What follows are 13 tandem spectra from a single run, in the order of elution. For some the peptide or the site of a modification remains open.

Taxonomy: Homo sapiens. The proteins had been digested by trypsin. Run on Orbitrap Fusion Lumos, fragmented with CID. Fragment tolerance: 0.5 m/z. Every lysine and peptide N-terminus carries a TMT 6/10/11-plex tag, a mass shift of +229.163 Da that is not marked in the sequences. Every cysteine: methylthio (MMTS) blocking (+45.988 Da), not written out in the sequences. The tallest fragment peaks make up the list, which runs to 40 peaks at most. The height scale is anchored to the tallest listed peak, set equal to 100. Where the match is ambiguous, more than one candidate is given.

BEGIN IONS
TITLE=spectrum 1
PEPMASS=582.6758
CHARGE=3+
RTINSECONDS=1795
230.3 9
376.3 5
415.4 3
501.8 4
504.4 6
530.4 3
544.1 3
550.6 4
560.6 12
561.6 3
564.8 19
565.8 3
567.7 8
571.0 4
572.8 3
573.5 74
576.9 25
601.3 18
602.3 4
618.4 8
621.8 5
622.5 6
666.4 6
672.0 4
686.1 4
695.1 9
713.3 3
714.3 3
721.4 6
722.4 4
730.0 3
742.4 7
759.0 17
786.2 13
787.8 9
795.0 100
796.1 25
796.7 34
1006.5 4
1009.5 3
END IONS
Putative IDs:
* GGAGEP(ox)GKNGAK (confidence 0.75)
Fragment annotation:
376.3	y(1)
504.4	y(3)
618.4	y(4)
573.5	y(7)++
666.4	y(9)++
415.4	b(3)
601.3	b(5)
564.8	b(8)++
686.1	b(11)++
576.9	precursor-H2O+++
602.3	b(5) isotope

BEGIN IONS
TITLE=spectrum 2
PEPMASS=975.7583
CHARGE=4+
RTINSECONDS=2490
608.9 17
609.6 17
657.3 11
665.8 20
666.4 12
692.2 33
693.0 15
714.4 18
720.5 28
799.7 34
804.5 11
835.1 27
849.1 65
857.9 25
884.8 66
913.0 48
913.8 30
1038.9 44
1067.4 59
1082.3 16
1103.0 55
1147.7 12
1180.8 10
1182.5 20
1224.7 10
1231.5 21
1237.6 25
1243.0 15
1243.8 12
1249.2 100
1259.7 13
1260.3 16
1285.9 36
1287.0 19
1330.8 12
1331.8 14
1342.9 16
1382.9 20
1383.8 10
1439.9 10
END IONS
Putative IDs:
* GAP(ox)GEKGEGGP(ox)P(ox)GVAGPP(ox)GGSGPAGPP(ox)GP(ox)QGVKGER (confidence 0.20)
* GAP(ox)GEKGEGGP(ox)P(ox)GVAGPP(ox)GGSGPAGP(ox)P(ox)GPQGVKGER (confidence 0.10)
These differ only in where the modification sits.
Fragment annotation (best match):
1285.9	y(10)
1382.9	y(11)
692.2	y(11)++
1439.9	y(12)
720.5	y(12)++
804.5	y(14)++
1038.9	y(20)++
1067.4	y(21)++
1103.0	y(22)++
1237.6	y(25)++
1082.3	y(31)+++
657.3	b(5)
714.4	b(11)++
799.7	b(13)++
849.1	b(14)++
884.8	b(15)++
913.0	b(16)++
1231.5	b(24)++
1259.7	b(25)++
1243.0	b(35)+++
1180.8	y(24)++ or b(33)+++
1287.0	y(10) isotope
1383.8	y(11) isotope

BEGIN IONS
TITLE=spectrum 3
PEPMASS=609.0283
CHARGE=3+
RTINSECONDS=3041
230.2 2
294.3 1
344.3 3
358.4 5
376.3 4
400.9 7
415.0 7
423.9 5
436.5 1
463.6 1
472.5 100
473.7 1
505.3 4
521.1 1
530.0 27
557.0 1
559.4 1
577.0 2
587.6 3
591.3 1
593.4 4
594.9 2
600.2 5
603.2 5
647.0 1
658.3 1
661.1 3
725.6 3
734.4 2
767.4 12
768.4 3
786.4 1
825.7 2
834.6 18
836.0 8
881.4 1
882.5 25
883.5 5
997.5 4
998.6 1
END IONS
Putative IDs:
* KQIN(deam)DYVEK (confidence 0.99)
Mods: deamidation on N4
Fragment annotation:
376.3	y(1)
505.3	y(2)
767.4	y(4)
882.5	y(5)
997.5	y(6)
587.6	b(1)
415.0	b(3)++
472.5	b(4)++
530.0	b(5)++
661.1	b(7)++
725.6	b(8)++
768.4	y(4) isotope
883.5	y(5) isotope
998.6	y(6) isotope

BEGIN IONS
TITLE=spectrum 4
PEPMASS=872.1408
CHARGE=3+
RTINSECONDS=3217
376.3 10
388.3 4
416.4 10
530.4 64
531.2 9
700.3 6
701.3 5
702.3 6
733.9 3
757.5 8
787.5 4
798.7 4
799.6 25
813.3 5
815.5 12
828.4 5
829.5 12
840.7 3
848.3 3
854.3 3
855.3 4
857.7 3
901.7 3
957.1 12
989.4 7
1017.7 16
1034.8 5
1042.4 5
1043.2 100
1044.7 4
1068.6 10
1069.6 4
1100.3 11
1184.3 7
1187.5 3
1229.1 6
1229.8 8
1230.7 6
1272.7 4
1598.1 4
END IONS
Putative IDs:
* GEP(ox)GNIGFP(ox)GP(ox)KGPTGDPGK (confidence 0.40)
Fragment annotation:
376.3	y(1)
530.4	y(3)
702.3	y(5)
799.6	y(12)++
901.7	y(14)++
1100.3	y(18)++
416.4	b(2)
700.3	b(5)
813.3	b(6)
1017.7	b(8)
1187.5	b(10)
829.5	b(12)++
957.1	b(15)++
1043.2	b(17)++
388.3	a(2)
531.2	y(3) isotope

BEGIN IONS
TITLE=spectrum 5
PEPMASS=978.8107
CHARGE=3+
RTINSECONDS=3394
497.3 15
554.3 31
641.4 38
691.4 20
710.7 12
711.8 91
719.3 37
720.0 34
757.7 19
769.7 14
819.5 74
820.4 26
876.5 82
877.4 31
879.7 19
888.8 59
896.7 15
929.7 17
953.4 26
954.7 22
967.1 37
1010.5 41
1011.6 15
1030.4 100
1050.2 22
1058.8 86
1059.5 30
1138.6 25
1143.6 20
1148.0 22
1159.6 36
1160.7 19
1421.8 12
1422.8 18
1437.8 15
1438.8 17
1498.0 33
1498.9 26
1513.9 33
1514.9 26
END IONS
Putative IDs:
* GFSGLQGPP(ox)GPP(ox)GSP(ox)GEQGPSGASGPAGPR (confidence 0.30)
Fragment annotation:
497.3	y(5)
554.3	y(6)
641.4	y(7)
953.4	y(11)
1010.5	y(12)
1138.6	y(13)
1437.8	y(16)
719.3	y(16)++
896.7	y(20)++
1030.4	y(23)++
1058.8	y(24)++
691.4	b(5)
819.5	b(6)
876.5	b(7)
1143.6	b(10)
1148.0	b(23)++
820.4	b(6) isotope
877.4	b(7) isotope
1011.6	y(12) isotope

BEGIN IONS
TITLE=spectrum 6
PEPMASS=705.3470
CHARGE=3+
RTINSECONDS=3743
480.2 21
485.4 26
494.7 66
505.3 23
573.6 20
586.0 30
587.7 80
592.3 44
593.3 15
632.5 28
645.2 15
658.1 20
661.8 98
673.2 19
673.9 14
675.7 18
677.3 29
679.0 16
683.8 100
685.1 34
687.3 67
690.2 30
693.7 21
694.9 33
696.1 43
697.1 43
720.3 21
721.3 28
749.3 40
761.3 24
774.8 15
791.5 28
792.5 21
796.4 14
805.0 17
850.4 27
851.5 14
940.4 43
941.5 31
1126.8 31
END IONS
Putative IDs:
* QYVETHWCAQSEK picked at isotope +1 (confidence 0.99)
Mods: only the fixed ones
Fragment annotation:
505.3	y(2)
592.3	y(3)
720.3	y(4)
791.5	y(5)
940.4	y(6)
632.5	y(8)++
586.0	y(12)+++
749.3	b(4)
850.4	b(5)
494.7	b(6)++
587.7	b(7)++
661.8	b(8)++
761.3	b(10)++
805.0	b(11)++
673.9	y(9)-H2O++
485.4	b(6)-H2O++
593.3	y(3) isotope
851.5	b(5) isotope
941.5	y(6) isotope

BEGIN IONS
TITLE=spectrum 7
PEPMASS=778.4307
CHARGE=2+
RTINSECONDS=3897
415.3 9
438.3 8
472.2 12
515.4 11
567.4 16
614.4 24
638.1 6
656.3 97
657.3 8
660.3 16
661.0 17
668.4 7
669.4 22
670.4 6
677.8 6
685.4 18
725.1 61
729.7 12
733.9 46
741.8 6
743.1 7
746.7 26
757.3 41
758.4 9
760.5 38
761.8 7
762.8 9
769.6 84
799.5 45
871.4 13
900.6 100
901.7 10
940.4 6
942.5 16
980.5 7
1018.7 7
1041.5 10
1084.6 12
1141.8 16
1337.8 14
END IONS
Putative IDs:
* VSVVANTPSGPVEA (confidence 0.99)
Mods: only the fixed ones
Fragment annotation:
415.3	y(4)
472.2	y(5)
656.3	y(7)
757.3	y(8)
871.4	y(9)
942.5	y(10)
1041.5	y(11)
515.4	b(3)
614.4	b(4)
685.4	b(5)
799.5	b(6)
900.6	b(7)
1084.6	b(9)
1141.8	b(10)
1337.8	b(12)
668.4	b(5)-NH3
980.5	b(8)-NH3
769.6	precursor-H2O++
657.3	y(7) isotope
758.4	y(8) isotope
901.7	b(7) isotope

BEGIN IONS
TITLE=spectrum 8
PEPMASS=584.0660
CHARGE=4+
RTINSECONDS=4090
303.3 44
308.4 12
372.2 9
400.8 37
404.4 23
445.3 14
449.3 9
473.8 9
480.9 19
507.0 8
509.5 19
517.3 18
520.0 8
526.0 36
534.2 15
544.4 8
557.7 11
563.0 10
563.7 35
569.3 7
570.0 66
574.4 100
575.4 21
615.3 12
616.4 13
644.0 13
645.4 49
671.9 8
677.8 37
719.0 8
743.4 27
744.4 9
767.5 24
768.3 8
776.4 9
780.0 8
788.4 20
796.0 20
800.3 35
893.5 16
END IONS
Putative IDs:
* GSP(ox)GAQGPP(ox)GAP(ox)GPLGIAGITGAR (confidence 0.35)
Fragment annotation:
303.3	y(3)
404.4	y(4)
517.3	y(5)
574.4	y(6)
645.4	y(7)
719.0	y(16)++
767.5	y(17)++
796.0	y(18)++
544.4	b(4)
615.3	b(5)
743.4	b(6)
800.3	b(7)
400.8	b(7)++
570.0	b(11)++
788.4	b(16)++
575.4	y(6) isotope
744.4	b(6) isotope

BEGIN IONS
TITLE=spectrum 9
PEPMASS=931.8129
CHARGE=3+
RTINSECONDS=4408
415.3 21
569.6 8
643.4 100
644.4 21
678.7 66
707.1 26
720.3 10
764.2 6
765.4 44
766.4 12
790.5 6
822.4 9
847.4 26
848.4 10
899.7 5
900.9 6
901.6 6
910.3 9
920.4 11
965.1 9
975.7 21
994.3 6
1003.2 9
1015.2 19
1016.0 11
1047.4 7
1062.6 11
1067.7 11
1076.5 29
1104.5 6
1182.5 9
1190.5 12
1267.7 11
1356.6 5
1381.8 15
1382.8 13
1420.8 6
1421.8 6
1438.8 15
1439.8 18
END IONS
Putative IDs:
* GQPGPVGPQGYNGPP(ox)GLQGFP(ox)GLQGR (confidence 0.65)
Fragment annotation:
643.4	y(6)
790.5	y(7)
847.4	y(8)
975.7	y(9)
678.7	y(13)++
707.1	y(14)++
764.2	y(15)++
1015.2	y(20)++
1190.5	y(24)++
415.3	b(2)
765.4	b(6)
822.4	b(7)
1267.7	b(11)
1381.8	b(12)
1438.8	b(13)
720.3	b(13)++
910.3	b(17)++
1076.5	b(20)++
1420.8	b(13)-H2O
900.9	b(17)-H2O++
965.1	b(18)-H2O++
644.4	y(6) isotope
766.4	b(6) isotope
848.4	y(8) isotope
1382.8	b(12) isotope
1421.8	b(13)-H2O isotope

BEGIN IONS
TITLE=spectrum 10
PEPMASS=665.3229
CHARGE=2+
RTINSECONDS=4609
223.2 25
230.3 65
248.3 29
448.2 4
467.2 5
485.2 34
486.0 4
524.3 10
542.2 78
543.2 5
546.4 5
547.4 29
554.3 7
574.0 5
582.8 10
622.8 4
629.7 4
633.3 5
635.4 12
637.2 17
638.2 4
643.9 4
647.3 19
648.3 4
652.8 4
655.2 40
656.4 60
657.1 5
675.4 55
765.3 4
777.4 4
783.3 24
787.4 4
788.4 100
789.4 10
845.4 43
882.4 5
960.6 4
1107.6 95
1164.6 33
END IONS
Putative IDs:
* MSVQLGN(deam)FGM(ox) (confidence 0.95)
Mods: deamidation on N7 and oxidation on M10
Fragment annotation:
223.2	y(2)
485.2	y(4)
542.2	y(5)
655.2	y(6)
783.3	y(7)
882.4	y(8)
448.2	b(2)
547.4	b(3)
675.4	b(4)
788.4	b(5)
845.4	b(6)
960.6	b(7)
1107.6	b(8)
1164.6	b(9)
467.2	y(4)-H2O
637.2	y(6)-H2O
765.3	y(7)-H2O
647.3	a(4)
656.4	precursor-H2O++
486.0	y(4) isotope
543.2	y(5) isotope
789.4	b(5) isotope

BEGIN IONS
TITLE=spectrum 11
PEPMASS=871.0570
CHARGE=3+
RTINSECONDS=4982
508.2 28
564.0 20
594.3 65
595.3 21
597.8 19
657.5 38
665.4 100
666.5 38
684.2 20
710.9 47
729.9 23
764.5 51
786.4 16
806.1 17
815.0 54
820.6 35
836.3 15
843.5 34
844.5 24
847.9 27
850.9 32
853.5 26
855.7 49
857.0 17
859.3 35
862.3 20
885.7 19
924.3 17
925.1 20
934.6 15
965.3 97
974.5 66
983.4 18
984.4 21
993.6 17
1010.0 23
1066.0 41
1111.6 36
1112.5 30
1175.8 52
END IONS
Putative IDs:
* AGM(ox)EWYQTCSNN(deam)GLVAGFQSR (confidence 0.70)
* AGM(ox)EWYQTCSN(deam)NGLVAGFQSR (confidence 0.10)
These differ only in where the modification sits.
Fragment annotation (best match):
594.3	y(5)
665.4	y(6)
764.5	y(7)
934.6	y(9)
815.0	y(15)++
820.6	b(5)
983.4	b(6)
924.3	b(14)++
1175.8	b(19)++
806.1	y(15)-H2O++
1111.6	b(7) or b(18)++
595.3	y(5) isotope
666.5	y(6) isotope

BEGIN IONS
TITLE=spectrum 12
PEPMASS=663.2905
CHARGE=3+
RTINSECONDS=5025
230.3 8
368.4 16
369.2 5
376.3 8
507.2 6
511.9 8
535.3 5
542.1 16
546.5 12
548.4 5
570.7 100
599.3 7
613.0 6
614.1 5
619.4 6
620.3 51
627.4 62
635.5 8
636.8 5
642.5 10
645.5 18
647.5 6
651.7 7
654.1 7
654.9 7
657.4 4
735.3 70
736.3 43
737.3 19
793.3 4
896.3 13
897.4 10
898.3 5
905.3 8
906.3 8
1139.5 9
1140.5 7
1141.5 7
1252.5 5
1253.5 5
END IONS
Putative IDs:
* ECAPGYWGLPEQGCR picked at isotope +1 (confidence 0.85)
Mods: only the fixed ones
Fragment annotation:
735.3	y(6)
368.4	y(6)++
905.3	y(8)
546.5	y(9)++
896.3	b(6)
542.1	b(7)++
1139.5	b(8)
570.7	b(8)++
1252.5	b(9)
620.3	y(5)-H2O
736.3	y(6) isotope
1140.5	b(8) isotope
1253.5	b(9) isotope

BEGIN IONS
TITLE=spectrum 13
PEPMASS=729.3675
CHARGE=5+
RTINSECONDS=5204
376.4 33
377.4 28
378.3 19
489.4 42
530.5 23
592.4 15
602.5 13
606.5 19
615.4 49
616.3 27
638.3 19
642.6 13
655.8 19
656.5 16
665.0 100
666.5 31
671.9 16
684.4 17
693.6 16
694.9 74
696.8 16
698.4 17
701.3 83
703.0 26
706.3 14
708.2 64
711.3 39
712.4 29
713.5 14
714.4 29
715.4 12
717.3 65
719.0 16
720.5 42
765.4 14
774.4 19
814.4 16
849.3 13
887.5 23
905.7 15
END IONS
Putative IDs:
* NSVDELNNNVEAVSQTSSSSFQYM(ox)YLLK picked at isotope +1 (confidence 0.90)
Mods: oxidation on M24
Fragment annotation:
376.4	y(1)
489.4	y(2)
602.5	y(3)
530.5	b(3)
774.4	b(5)
887.5	b(6)